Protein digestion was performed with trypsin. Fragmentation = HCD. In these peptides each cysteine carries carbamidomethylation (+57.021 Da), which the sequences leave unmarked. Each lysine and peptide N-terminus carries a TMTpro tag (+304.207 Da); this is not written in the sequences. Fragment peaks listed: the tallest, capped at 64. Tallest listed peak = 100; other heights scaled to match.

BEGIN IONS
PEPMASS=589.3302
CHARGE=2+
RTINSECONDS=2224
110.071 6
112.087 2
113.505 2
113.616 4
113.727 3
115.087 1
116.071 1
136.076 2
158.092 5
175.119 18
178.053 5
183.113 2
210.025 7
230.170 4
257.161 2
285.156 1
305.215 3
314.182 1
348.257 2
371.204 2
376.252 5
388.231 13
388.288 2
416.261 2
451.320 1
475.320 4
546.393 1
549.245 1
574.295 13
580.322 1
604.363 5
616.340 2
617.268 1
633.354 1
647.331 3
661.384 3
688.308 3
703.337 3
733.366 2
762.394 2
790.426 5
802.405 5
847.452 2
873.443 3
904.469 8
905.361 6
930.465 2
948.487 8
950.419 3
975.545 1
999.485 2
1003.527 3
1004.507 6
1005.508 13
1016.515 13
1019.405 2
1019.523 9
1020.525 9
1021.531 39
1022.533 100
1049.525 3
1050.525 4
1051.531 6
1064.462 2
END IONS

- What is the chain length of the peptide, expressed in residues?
  Number of residues: 9.

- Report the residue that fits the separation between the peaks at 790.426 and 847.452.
  Observed difference: 57.026. Matching residue: glycine (G). Residue mass: 57.021.

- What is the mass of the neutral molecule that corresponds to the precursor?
  By the relation M = (m/z − 1.00728) × 2, M is 1176.646 Da.

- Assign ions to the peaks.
  175.119 y1 +R | 388.231 y4 +GGV | 574.295 y6 +GE | 703.337 y7 +E | 802.405 y8 +V | 376.252 b1 +A | 475.320 b2 +V | 604.363 b3 +E | 661.384 b4 +G | 790.426 b5 +E | 847.452 b6 +G | 904.469 b7 +G | 158.092 y1-NH3 | 257.161 y2-NH3 | 314.182 y3-NH3 | 371.204 y4-NH3 | 348.257 a1 | 580.322 precursor-H2O++ | 112.087 imm. R-NH3 | 305.215 tag ion

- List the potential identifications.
  AVEGEGGVR
Confidence in the match: 0.99

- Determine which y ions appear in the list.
  y1, y4, y6, y7 and y8.

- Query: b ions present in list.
  b1, b2, b3, b4, b5, b6 and b7.

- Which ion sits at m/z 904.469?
  Ion b7 is the peak at m/z 904.469: the first 7 residues (AVEGEGG), charge 1+.

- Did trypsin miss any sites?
  Zero missed sites.